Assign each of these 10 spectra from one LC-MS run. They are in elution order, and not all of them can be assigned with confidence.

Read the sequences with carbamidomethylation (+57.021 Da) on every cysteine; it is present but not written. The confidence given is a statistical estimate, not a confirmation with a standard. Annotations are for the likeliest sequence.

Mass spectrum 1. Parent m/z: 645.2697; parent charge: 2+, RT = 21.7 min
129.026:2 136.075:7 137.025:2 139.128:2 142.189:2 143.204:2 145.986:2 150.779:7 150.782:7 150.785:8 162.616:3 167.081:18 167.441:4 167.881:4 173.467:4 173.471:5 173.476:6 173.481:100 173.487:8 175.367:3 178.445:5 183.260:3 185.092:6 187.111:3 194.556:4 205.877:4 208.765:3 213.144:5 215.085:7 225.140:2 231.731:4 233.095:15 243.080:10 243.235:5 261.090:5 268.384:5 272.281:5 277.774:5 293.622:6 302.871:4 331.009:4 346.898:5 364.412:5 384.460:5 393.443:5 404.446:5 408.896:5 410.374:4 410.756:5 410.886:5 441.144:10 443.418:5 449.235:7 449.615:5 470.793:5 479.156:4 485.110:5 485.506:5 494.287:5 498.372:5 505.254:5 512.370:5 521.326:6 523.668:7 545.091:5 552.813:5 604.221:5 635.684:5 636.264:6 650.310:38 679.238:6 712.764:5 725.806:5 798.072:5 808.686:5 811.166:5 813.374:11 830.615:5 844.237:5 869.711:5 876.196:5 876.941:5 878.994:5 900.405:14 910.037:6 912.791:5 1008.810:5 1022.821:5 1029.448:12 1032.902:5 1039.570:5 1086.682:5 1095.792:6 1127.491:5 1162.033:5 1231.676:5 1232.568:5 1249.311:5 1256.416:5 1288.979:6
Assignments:
- y(5)+, 449.235
- y(8)+ +GGS, 650.310
- y(9)+ +Y, 813.374
- y(10)+ +S, 900.405
- y(11)+ +E, 1029.448
- b(2)+ +EM, 261.090
- b(2)-H2O+, 243.080
- b(6)-H2O+, 679.238
- a(2)+, 233.095
- precursor-H2O++, 636.264
- immonium Y, 136.075
Leading candidate: EMESYGGSSGASK (fairly confident, 90%)
Precursor error: +0.5 ppm; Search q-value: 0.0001

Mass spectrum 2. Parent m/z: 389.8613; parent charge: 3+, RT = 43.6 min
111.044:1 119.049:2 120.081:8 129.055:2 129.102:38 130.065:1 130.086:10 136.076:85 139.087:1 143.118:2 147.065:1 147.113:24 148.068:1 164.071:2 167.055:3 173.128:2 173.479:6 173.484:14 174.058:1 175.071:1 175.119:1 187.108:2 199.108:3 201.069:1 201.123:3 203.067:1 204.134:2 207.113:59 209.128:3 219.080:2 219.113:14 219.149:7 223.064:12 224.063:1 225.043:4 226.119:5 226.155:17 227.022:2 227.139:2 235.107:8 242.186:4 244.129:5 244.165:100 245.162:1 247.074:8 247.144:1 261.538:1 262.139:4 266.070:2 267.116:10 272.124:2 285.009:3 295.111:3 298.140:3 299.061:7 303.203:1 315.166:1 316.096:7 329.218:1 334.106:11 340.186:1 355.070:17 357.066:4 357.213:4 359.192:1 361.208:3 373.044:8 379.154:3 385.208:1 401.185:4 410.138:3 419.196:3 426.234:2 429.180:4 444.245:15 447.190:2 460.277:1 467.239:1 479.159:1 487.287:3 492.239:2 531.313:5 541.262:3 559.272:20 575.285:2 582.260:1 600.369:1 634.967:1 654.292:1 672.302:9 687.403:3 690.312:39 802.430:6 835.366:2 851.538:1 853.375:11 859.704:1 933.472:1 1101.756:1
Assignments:
- y(1)+ +K, 147.113
- y(2)+ +P, 244.165
- y(3)+ +D, 359.192
- y(4)+ +K, 487.287
- y(5)+ +L, 600.369
- y(6)+ +S, 687.403
- y(7)+ +D, 802.430
- y(8)+ +M, 933.472
- y(8)++, 467.239
- b(2)+ +AY, 235.107
- y(1)-H2O+, 129.102
- y(1)-NH3+, 130.086
- y(2)-H2O+, 226.155
- y(2)-NH3+, 227.139
- a(2)+, 207.113
- int(SL-CO), 173.128
- int(DS-CO), 175.071
- int(SL), 201.123
- int(DS), 203.067
- int(MD-CO), 219.080
- int(LK), 242.186
- int(KD), 244.129
- int(MD), 247.074
- int(YM-CO), 267.116
- int(YM), 295.111
- int(MDS-H2O), 316.096
- int(SLK), 329.218
- int(MDS), 334.106
- int(LKD), 357.213
- int(YMD), 410.138
- int(DSLK), 444.245
- int(MDSL), 447.190
- immonium Y, 136.076
Leading candidate: AYMDSLKDPK (confident, 99%)
Precursor error: -1.8 ppm; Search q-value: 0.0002

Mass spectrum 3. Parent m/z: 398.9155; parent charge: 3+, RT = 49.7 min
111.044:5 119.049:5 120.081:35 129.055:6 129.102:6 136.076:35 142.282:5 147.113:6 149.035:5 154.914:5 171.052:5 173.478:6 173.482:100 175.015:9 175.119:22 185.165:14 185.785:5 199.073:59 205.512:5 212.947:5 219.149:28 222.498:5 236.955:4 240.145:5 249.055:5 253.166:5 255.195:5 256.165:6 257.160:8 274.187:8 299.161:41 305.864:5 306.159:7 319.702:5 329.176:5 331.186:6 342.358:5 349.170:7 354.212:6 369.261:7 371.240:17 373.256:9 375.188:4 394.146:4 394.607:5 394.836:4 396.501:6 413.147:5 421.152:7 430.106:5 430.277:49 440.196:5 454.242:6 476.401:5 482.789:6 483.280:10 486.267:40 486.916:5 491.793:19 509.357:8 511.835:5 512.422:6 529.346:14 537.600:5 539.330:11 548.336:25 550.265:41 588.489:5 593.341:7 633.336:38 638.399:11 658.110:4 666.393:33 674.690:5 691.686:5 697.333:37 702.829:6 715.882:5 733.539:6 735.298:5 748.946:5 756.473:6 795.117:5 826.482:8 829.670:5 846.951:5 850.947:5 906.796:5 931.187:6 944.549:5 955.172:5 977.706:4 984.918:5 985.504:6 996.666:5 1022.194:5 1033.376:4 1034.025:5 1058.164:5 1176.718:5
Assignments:
- y(1)+ +R, 175.119
- y(2)+ +V, 274.187
- y(3)+ +V, 373.256
- y(4)+ +G, 430.277
- y(5)+ +V, 529.346
- y(8)+ +PAE, 826.482
- y(9)++ +R, 491.793
- y(10)++ +I, 548.336
- b(3)+ +VIR, 369.261
- b(6)+ +PAE, 666.393
- y(2)-NH3+, 257.160
- y(9)-H2O++, 482.789
- y(9)-NH3++, 483.280
- y(10)-H2O++, 539.330
- a(2)+, 185.165
- a(6)+, 638.399
- int(VGV), 256.165
- int(RPAE), 454.242
Leading candidate: VIRPAEVGVVR (confident, 99%)
Precursor error: +0.2 ppm; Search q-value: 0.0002

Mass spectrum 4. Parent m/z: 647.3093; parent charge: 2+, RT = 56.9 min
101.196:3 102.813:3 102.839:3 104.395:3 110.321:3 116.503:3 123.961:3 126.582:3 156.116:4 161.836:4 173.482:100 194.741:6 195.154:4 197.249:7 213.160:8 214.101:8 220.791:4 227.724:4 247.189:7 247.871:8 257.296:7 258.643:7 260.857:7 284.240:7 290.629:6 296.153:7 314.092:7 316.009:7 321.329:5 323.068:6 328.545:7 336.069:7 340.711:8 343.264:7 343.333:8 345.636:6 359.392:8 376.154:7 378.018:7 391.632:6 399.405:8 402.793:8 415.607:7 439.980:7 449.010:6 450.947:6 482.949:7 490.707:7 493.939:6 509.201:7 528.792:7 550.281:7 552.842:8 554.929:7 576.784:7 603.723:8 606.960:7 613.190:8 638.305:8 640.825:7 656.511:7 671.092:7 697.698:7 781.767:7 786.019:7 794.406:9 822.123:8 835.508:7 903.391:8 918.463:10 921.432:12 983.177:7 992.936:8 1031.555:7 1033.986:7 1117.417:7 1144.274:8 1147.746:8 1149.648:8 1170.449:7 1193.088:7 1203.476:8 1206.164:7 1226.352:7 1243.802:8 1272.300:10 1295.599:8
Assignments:
- y(8)+, 918.463
- y(9)+ +L, 1031.555
- b(3)+ +M(+15.99)DL, 376.154
- precursor-H2O++, 638.305
Leading candidate: M(+15.99)DLNSDNLISR (tentative, 60%)

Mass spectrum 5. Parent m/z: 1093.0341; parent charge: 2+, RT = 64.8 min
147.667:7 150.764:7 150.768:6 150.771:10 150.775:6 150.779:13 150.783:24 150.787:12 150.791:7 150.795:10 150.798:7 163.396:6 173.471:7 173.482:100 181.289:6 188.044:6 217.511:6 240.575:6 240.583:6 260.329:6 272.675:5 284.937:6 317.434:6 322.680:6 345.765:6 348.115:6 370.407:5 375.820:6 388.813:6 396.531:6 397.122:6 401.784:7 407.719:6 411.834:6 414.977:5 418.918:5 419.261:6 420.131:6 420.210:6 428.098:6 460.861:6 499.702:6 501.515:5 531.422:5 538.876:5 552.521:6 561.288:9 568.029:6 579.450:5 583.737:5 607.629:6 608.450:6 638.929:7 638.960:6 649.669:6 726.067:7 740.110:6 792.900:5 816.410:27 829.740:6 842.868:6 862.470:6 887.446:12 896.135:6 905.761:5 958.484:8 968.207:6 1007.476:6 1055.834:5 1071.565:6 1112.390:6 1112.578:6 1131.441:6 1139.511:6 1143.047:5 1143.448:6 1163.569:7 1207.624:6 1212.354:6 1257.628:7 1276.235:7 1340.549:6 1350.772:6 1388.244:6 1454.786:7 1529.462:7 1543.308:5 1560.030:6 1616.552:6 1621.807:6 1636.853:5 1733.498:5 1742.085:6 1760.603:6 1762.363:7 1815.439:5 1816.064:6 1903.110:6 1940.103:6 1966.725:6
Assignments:
- y(5)+, 561.288
- y(8)+ +PSA, 816.410
- y(9)+ +A, 887.446
- y(10)+ +A, 958.484
- y(11)+ +L, 1071.565
- y(13)+ +GE, 1257.628
Leading candidate: IGEGQTENVGELAAPSAPTESK (fairly confident, 90%)
Precursor error: -0.4 ppm; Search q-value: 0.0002

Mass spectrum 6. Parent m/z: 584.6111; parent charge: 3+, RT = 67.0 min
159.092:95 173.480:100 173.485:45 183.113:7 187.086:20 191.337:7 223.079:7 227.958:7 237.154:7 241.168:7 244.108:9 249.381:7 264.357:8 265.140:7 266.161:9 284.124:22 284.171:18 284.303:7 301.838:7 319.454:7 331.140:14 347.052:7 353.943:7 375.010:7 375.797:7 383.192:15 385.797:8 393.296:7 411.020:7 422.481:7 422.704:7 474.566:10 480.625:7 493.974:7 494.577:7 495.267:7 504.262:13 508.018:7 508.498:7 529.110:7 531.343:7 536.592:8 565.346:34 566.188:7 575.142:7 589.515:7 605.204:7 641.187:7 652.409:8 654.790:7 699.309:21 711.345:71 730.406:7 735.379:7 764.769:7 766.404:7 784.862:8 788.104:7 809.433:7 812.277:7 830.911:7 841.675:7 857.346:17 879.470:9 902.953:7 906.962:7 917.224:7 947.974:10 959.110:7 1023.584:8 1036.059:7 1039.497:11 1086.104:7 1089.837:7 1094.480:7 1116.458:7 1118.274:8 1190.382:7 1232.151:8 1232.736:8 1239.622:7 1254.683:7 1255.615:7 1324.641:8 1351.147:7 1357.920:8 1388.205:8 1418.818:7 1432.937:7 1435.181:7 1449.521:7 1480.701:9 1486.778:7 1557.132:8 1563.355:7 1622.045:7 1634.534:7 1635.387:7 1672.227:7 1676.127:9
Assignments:
- y(2)+ +HK, 284.171
- y(5)+ +PAL, 565.346
- y(9)+, 879.470
- y(10)+ +C, 1039.497
- y(13)+ +GEV, 1324.641
- y(14)++ +P, 711.345
- y(14)+++, 474.566
- y(15)+++ +W, 536.592
- b(3)+ +SGW, 331.140
- y(2)-H2O+, 266.161
- int(PGE), 284.124
- int(PGEV), 383.192
- immonium W, 159.092
Leading candidate: SGWPGEVCAAGDPALHK (fairly confident, 90%)
Precursor error: +1.0 ppm; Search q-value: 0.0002

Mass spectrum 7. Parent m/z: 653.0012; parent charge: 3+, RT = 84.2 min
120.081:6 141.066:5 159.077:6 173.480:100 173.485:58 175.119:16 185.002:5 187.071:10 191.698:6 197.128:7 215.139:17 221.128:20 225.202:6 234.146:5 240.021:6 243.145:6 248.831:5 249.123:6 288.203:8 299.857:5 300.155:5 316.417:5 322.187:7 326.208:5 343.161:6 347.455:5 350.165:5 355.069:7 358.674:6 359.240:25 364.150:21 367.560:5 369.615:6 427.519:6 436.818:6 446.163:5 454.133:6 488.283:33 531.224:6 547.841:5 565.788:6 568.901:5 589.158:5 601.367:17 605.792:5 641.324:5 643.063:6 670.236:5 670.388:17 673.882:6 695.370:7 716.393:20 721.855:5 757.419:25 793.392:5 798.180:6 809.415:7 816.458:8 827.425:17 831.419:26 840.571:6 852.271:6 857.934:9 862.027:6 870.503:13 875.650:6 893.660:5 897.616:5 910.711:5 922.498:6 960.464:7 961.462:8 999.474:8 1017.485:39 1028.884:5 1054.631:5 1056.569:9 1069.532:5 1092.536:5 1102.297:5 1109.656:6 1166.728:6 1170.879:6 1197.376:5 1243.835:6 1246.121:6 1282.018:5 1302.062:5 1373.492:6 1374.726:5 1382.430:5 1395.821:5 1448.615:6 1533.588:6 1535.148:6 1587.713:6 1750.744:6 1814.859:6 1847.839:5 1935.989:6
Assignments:
- y(1)+ +R, 175.119
- y(2)+ +I, 288.203
- y(3)+ +A, 359.240
- y(4)+ +E, 488.283
- y(5)+ +I, 601.367
- y(6)+ +D, 716.393
- y(7)+ +D, 831.419
- y(8)+ +E, 960.464
- y(9)+ +G, 1017.485
- y(10)++ +L, 565.788
- y(15)++, 857.934
- b(7)+, 827.425
- y(9)-H2O+, 999.474
- b(6)-H2O+, 695.370
- b(7)-H2O+, 809.415
- b(8)-H2O+, 922.498
- a(2)+, 215.139
- int(LGE), 300.155
- int(LDN), 343.161
- y(8)+ M+1, 961.462
Leading candidate: ELNKLDNLGEDDIEAIR (confident, 99%)
Precursor error: +0.9 ppm; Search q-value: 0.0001

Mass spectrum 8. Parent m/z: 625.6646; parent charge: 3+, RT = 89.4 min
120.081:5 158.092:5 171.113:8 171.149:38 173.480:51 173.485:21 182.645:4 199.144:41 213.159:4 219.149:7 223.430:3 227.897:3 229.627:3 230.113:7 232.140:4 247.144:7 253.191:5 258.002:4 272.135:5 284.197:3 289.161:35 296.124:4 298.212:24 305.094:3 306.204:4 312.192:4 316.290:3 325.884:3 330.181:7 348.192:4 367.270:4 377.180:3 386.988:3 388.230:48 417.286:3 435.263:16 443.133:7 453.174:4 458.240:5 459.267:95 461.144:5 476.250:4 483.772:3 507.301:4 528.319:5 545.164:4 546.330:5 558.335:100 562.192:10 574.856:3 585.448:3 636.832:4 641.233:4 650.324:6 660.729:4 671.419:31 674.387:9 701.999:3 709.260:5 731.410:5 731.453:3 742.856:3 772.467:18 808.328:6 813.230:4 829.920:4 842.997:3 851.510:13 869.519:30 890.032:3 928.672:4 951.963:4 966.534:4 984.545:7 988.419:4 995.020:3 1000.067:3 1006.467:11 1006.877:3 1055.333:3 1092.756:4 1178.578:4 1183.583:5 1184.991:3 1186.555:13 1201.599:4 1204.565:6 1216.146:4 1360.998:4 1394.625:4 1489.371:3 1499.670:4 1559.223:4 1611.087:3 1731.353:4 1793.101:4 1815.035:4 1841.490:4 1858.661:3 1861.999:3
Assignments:
- y(2)+ +GR, 232.140
- y(3)+ +G, 289.161
- y(4)+ +V, 388.230
- y(5)+ +A, 459.267
- y(6)+ +V, 558.335
- y(7)+ +I, 671.419
- y(8)+ +T, 772.467
- y(9)+ +P, 869.519
- y(9)++, 435.263
- y(10)+ +D, 984.545
- y(12)+ +GC, 1201.599
- b(2)+ +VV, 199.144
- b(3)+ +V, 298.212
- b(5)+ +FT, 546.330
- b(6)+ +Q, 674.387
- b(7)+ +G, 731.410
- b(9)+ +CD, 1006.467
- b(11)+ +PT, 1204.565
- y(1)-NH3+, 158.092
- y(3)-NH3+, 272.135
- y(9)-H2O+, 851.510
- y(10)-H2O+, 966.534
- y(10)-H2O++, 483.772
- y(12)-H2O+, 1183.583
- y(16)-H2O++, 829.920
- b(5)-H2O+, 528.319
- b(11)-H2O+, 1186.555
- a(2)+, 171.149
- int(VA), 171.113
- int(IV), 213.159
- int(VF-CO), 219.149
- int(TQ), 230.113
- int(VF), 247.144
- int(IVA), 284.197
- int(PTI), 312.192
- int(VFT-H2O), 330.181
- int(VFT), 348.192
- int(FTQ), 377.180
- int(QGCD), 461.144
- int(VFTQ), 476.250
- immonium F, 120.081
Leading candidate: VVVFTQGCDPTIVAVGGR (confident, 99%)
Precursor error: -0.0 ppm; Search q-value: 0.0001

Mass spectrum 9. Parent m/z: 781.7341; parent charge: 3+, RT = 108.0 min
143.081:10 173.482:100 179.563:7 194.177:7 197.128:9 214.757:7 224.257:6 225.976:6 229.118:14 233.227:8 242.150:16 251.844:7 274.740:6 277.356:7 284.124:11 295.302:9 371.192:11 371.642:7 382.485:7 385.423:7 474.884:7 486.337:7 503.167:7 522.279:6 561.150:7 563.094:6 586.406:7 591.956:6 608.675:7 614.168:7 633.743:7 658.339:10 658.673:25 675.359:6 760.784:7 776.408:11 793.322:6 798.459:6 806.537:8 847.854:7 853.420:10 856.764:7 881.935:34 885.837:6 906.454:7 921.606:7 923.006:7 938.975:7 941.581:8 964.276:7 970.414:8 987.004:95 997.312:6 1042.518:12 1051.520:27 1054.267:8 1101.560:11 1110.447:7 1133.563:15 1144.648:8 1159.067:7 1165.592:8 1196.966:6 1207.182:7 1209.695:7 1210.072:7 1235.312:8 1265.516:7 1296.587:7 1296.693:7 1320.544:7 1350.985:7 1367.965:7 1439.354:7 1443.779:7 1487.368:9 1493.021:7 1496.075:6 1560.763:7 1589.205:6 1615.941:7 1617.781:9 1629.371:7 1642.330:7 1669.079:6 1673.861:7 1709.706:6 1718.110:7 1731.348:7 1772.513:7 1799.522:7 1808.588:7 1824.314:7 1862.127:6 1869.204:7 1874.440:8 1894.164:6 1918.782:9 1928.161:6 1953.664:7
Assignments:
- y(6)+, 675.359
- y(7)+ +T, 776.408
- y(10)+ +DLE, 1133.563
- y(15)++, 853.420
- y(16)++ +G, 881.935
- y(18)++ +PL, 987.004
- y(19)++ +E, 1051.520
- b(2)+ +AA, 143.081
- b(3)+ +V, 242.150
- b(4)+ +E, 371.192
- y(6)-NH3+, 658.339
- y(19)-H2O++, 1042.518
Leading candidate: AAVEPLGSEEVKDLETCLAGVR (fairly confident, 90%)
Precursor error: +0.7 ppm; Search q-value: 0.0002

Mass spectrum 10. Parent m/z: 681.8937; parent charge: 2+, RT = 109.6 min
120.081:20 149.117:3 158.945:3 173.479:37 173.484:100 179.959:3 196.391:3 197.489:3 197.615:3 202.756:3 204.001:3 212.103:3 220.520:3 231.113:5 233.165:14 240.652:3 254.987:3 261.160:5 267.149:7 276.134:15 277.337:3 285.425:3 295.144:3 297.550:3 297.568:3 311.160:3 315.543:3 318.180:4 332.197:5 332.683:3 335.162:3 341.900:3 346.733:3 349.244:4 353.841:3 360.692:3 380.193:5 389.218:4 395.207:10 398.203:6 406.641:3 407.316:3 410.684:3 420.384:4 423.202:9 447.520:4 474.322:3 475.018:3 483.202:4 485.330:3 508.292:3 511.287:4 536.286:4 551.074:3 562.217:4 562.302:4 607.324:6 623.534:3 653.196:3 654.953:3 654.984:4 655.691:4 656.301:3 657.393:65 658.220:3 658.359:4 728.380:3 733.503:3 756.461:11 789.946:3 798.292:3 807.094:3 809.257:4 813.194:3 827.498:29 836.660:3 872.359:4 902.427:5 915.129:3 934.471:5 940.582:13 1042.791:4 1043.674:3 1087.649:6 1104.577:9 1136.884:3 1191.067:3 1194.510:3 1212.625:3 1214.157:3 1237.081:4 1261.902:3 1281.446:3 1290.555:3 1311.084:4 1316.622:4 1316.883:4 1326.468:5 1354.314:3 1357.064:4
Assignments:
- y(7)+, 657.393
- y(8)+ +V, 756.461
- y(9)+ +A, 827.498
- y(10)+ +L, 940.582
- y(11)+ +F, 1087.649
- b(3)+ +GAF, 276.134
- b(4)+ +F, 423.202
- b(5)+ +L, 536.286
- b(6)+ +A, 607.324
- a(4)+, 395.207
- a(5)+, 508.292
- int(PGG), 212.103
- int(FLA), 332.197
- int(PGGSV), 398.203
- int(PGGSVL), 511.287
- immonium F, 120.081
Leading candidate: GAFFLAVPGGSVLK (fairly confident, 90%)
Precursor error: +1.6 ppm; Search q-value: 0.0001

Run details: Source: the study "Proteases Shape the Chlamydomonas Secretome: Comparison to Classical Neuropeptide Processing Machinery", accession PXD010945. Sample from Chlamydomonas reinhardtii. Sample details: material: soluble secretome of mating gametes; extract: SDS-PAGE gel slice, tryptic digest. The protease used was trypsin. Acquisition: HCD on Orbitrap Fusion.